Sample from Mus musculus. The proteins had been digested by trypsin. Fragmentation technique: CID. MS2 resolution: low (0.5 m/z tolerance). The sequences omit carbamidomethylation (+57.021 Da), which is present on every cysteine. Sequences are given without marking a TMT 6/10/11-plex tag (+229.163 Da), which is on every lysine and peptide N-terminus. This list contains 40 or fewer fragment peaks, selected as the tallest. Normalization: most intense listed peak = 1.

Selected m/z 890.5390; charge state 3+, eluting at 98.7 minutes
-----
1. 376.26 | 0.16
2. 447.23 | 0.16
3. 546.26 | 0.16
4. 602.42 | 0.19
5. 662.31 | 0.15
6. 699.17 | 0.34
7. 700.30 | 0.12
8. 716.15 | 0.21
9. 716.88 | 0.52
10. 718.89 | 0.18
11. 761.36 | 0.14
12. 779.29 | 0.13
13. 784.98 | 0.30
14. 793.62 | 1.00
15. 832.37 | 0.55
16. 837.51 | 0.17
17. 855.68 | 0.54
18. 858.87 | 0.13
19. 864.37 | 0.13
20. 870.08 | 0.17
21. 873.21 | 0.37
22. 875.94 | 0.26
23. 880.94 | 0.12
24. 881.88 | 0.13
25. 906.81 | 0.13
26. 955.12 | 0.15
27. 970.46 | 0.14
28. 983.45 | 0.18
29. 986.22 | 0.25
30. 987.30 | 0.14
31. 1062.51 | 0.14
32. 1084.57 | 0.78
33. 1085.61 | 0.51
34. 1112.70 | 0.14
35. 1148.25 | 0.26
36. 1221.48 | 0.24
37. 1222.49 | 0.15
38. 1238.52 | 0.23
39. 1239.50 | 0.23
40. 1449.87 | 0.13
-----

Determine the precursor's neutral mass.
2668.595 Da [(m/z − 1.00728) × 3].

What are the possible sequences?
NIEIPEISLPIHPIITNVAK
How sure: almost certain

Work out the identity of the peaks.
m/z 376.26: y1
m/z 447.23: y2
m/z 546.26: y3
m/z 699.17: b4
m/z 700.30: b4 iso1
m/z 716.88: y11(2+)
m/z 761.36: y5
m/z 779.29: b5-17
m/z 793.62: b12(2+)
m/z 873.21: y14(2+)
m/z 955.12: b15(2+)
m/z 970.46: y7-17
m/z 986.22: y16(2+)
m/z 1062.51: b17(2+)
m/z 1084.57: y8
m/z 1085.61: y8 iso1
m/z 1221.48: y9 or b9-17
m/z 1238.52: b9
m/z 1239.50: b9 iso1